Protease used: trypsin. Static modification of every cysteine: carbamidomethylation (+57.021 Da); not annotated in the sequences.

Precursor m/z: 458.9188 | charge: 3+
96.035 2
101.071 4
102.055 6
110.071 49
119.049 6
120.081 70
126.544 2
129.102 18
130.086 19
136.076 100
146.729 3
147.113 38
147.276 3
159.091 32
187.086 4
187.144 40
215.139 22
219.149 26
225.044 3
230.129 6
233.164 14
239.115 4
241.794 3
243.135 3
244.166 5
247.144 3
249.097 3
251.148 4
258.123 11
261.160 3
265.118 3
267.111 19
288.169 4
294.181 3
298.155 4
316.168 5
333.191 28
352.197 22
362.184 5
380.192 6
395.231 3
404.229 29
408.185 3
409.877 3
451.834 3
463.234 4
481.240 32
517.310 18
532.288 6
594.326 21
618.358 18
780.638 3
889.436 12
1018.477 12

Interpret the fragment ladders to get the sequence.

Precursor (3+) at m/z 458.9188: neutral mass 1373.735 Da.

y series | from C-terminus | start H2O + H+ (19.018):
y1 147.113: +128.095 = K
y2 333.191: +186.078 = W
y3 404.229: +71.038 = A
y4 517.310: +113.081 = L/I
y5 618.358: +101.048 = T
Whole peptide (MH+) minus the last y ion: 756.38 = a gap, not read here

The b series is read from the N-terminus and starts from a proton (1.007):
b2 215.139: +214.132 = a gap that fits L/I + T (order open)
b3 352.197: +137.058 = H
b4 481.240: +129.043 = E
b5 594.326: +113.086 = L/I

The complement of y 618.358 lies 163.07 from b 594.326: Y

Partial sequence: {214.132}HELYTLAWK. L = Leu or Ile.

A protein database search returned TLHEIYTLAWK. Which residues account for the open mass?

TL accounts for the 214.132 gap (calc. 214.132).
Whole peptide: calculated 1373.734 Da, measured 1373.735.

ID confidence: firm
Interpreted peaks: 147.113 y1, 333.191 y2, 404.229 y3, 517.310 y4, 618.358 y5, 215.139 b2, 352.197 b3, 481.240 b4, 594.326 b5, 129.102 y1-H2O, 130.086 y1-NH3, 316.168 y2-NH3, 463.234 b4-H2O, 187.144 a2, 230.129 internal AW-CO, 243.135 internal EI, 251.148 internal LH, 258.123 internal AW, 265.118 internal YT, 362.184 internal LHE-H2O, 380.192 internal LHE, 102.055 E immonium, 110.071 H immonium, 136.076 Y immonium, 159.091 W immonium
Likely also present: VFLEDEIHTFK/3 at m/z 459.91, with 247.144 b2, 294.181 y2, 395.231 y3, 532.288 y4, 889.436 y7, 1018.477 y8